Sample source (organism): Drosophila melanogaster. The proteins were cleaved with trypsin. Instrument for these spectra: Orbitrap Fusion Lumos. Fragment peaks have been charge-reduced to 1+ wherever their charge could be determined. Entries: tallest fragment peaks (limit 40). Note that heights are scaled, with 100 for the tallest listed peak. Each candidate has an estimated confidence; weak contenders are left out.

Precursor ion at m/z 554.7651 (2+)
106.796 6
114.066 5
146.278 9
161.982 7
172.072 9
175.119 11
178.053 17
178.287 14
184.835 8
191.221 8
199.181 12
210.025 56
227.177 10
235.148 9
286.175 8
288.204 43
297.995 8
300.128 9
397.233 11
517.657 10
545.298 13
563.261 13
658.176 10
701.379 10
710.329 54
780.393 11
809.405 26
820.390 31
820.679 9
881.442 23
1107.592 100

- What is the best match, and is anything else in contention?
  GNQVFC[+57.0215]LDR - 0.98

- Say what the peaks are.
  b2: 172.072
y1: 175.119
b3: 300.128
y4: 563.261
y5: 710.329
y6: 809.405